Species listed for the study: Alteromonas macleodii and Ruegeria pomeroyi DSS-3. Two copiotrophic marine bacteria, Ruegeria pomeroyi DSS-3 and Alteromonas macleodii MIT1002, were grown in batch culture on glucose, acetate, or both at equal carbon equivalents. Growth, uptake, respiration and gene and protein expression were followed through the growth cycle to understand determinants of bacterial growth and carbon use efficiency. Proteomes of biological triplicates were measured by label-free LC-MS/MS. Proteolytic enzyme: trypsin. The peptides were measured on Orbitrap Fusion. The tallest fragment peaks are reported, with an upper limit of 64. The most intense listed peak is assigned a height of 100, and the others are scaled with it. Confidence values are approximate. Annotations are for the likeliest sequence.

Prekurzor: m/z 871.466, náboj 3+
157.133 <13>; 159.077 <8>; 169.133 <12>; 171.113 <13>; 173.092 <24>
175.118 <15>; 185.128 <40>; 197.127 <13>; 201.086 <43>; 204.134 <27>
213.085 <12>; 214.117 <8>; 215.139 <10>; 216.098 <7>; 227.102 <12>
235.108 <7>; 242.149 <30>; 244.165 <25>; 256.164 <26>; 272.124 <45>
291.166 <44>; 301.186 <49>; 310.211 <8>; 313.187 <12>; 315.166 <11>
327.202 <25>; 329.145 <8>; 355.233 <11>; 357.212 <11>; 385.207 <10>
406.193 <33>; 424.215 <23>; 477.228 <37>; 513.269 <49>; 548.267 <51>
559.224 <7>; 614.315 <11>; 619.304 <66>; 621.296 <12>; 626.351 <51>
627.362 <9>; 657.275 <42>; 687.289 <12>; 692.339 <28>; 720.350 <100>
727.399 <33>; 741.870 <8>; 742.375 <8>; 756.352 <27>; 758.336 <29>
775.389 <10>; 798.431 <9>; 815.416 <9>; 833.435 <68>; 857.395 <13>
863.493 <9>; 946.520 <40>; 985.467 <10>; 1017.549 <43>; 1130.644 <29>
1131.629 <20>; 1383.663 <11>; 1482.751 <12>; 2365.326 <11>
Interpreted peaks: 204.134 is y2, 291.166 is y3, 406.193 is y4, 477.228 is y5, 548.267 is y6, 619.304 is y7, 720.350 is y8, 833.435 is y9, 946.520 is y10, 1017.549 is y11, 1130.644 is y12, 201.086 is b2, 272.124 is b3, 385.207 is b4, 513.269 is b6, 626.351 is b7, 727.399 is b8, 1383.663 is b16, 1482.751 is b17, 815.416 is y9-H2O, 424.215 is b5-H2O, 173.092 is a2, 357.212 is a4, 157.133 is internal AL-CO, 159.077 is internal TG, 171.113 is internal LG, 185.128 is internal AL, 197.127 is internal IT-H2O, 213.085 is internal PD, 214.117 is internal AAA, 215.139 is internal IT, 216.098 is internal TGG, 242.149 is internal ALG, 313.187 is internal ALGA, 315.166 is internal TAAA, 329.145 is internal AAAD, 355.233 is internal LGAI
Assignment: AEALGAITPDSTGGAAVLALLTAAADSGK, probability 0.99
Mods: none
Monoisotopic mass: 2611.3705 Da
Bonds covered: 18 of 28
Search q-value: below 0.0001
Protein's organism: Ruegeria pomeroyi